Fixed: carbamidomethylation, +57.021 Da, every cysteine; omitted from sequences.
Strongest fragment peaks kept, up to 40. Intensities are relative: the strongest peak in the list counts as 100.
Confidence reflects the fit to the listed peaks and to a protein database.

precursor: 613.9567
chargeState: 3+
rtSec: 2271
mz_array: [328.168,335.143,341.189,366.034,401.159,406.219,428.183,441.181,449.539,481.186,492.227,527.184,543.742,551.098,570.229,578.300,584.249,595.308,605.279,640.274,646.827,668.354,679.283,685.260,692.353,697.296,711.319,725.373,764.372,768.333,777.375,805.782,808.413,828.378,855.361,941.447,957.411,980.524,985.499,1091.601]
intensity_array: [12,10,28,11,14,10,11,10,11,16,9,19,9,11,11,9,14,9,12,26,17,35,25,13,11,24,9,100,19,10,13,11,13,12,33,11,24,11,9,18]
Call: SAEMEHLGIM(+15.99)GPMVHGK (good, 90%)
Modified residues: oxidation on M10
Formula: C77H126N22O24S3
Calculated monoisotopic mass: 1838.8477 Da
Share of listed intensity explained: 44%
Bonds covered: 6 of 16
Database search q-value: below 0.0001
Stretches of unproven order: S1-E5, L7-G8, I9-M10, P12-V14, H15-K17
Assigned peaks: {"int(PMV)": 328.17, "y3": 341.19, "b8++": 428.18, "y11++": 578.30, "y12++": 646.83, "y6": 668.35, "b6": 685.26, "y7": 725.37, "y8-CH4SO": 808.41, "b8": 855.36, "y9": 985.50, "y11-CH4SO": 1091.60}

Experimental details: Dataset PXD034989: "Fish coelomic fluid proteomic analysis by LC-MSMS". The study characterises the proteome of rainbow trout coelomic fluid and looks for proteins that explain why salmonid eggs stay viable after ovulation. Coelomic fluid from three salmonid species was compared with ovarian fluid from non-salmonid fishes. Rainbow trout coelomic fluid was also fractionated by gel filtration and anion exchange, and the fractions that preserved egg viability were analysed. Proteins were subjected to digestion with trypsin. Data were collected on timsTOF Pro.